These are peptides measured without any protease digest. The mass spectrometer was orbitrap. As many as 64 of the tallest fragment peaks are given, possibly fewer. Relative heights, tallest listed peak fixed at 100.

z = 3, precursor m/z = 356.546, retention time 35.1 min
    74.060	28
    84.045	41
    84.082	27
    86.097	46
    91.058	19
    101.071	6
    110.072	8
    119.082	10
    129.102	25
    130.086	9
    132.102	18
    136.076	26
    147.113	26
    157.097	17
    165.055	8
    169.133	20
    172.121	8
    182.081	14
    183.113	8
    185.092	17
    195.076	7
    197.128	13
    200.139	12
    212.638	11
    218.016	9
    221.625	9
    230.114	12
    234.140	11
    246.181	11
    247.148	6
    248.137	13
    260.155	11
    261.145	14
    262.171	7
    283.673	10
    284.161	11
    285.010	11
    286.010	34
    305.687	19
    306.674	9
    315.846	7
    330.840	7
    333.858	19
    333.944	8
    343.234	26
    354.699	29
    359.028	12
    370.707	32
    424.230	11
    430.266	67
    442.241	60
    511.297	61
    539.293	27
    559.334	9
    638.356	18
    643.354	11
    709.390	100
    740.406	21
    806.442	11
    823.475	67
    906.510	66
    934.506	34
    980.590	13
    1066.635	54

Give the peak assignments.
147.113 is y1 | 74.060 is y1²⁺ | 246.181 is y2 | 343.234 is y3 | 172.121 is y3²⁺ | 430.266 is y4 | 980.590 is y9 | 185.092 is b2 | 442.241 is b4 | 221.625 is b4²⁺ | 539.293 is b5 | 129.102 is y1-H2O | 130.086 is y1-NH3 | 424.230 is b4-H2O | 261.145 is b5-H2O²⁺ | 157.097 is a2 | 511.297 is a5 | 284.161 is PVS internal | 84.082 is Imm-K-NH3

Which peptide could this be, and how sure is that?
1. SPRTPVSPVK (0.99)

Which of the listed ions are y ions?
y1, y2, y3, y4 and y9.

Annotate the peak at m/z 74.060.
The identity of the m/z 74.060 peak is y1²⁺: the last residue (K), charge 2+.